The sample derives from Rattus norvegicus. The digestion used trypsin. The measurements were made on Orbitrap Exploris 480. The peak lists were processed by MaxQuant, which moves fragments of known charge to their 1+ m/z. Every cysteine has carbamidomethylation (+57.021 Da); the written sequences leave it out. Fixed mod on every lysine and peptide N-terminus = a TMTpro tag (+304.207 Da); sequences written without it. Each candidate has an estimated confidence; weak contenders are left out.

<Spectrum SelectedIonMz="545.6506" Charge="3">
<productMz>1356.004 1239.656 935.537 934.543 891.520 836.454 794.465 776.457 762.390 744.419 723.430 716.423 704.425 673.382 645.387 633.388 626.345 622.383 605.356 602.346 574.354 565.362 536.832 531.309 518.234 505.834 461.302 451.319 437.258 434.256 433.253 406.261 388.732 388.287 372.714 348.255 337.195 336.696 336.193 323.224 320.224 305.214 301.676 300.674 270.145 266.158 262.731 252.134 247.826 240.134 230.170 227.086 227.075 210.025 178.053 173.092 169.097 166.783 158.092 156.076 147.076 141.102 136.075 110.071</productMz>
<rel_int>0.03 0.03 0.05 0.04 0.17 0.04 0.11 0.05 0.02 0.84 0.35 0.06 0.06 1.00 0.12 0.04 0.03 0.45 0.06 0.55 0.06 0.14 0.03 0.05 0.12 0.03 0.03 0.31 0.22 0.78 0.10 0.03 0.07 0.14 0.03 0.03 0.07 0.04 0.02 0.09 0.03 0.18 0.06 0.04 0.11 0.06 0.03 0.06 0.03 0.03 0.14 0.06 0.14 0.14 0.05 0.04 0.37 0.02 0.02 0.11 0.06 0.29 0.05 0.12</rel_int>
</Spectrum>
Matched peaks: 141.10 int(PA-CO); 169.10 int(PA); 173.09 int(AT); 240.13 int(PAA); 252.13 int(PAT-H2O); 270.15 int(PAT); 305.21 intact tag; 388.73 y5-H2O^2+; 406.26 a1; 434.26 b1; 437.26 y6-H2O^2+; 451.32 y1; 531.31 b2; 565.36 y2; 574.35 a3; 602.35 b3; 605.36 y3-NH3; 622.38 y3; 645.39 a4; 673.38 b4; 716.42 a5; 723.43 y4; 744.42 b5; 776.46 y5-H2O; 794.47 y5; 891.52 y6
Shortlist:
1. EPAAAPATGNK [secure, 99%]
Explained intensity: 74% | Bonds covered: 10 of 10 | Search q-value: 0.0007 | Protein match: 2-oxoglutarate dehydrogenase-like, mitochondrial (Ogdhl, D3ZQD3) | Location: 975-985 | Taxon: Rattus norvegicus | Measured neutral mass: 1633.930 Da